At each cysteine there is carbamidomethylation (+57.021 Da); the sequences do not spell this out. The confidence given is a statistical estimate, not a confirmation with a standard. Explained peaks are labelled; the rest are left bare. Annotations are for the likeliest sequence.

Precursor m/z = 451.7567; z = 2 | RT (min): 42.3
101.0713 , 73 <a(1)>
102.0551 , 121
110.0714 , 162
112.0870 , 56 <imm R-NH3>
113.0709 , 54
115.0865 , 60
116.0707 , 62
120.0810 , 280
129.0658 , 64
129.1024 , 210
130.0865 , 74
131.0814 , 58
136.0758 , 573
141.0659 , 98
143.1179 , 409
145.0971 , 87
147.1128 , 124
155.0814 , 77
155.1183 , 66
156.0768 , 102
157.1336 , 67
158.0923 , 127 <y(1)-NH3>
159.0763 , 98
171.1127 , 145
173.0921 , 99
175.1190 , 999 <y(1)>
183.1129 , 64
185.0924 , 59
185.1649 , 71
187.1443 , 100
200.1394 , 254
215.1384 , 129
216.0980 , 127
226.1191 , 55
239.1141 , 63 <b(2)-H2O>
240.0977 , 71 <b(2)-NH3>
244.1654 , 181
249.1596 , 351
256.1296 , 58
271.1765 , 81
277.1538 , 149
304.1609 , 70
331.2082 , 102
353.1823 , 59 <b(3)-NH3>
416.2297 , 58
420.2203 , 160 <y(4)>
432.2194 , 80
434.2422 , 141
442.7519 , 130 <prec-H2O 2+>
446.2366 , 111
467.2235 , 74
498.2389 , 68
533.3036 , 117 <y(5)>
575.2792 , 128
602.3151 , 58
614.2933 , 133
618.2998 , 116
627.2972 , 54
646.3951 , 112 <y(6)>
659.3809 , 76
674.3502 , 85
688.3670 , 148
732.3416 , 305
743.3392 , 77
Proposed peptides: {"QQLLSTGR": 0.98}
Modifications: none
Molecular formula: C37H67N13O13
Calculated monoisotopic mass: 901.4981 Da
Error: +0.8 ppm
Observed mass: 901.499 Da
Residues the ladder does not order: S5-G7
Probable co-eluting peptide: TNLEDVGR [z=2] - 216.0980: b(2); 331.2082: y(3); 446.2366: y(4); 575.2792: y(5); 688.3670: y(6)

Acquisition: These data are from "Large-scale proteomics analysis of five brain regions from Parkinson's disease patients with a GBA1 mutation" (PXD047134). Derived from Homo sapiens. Proteolysis was carried out with trypsin. For these measurements the instrument was Q Exactive HF and fragmentation was done by HCD.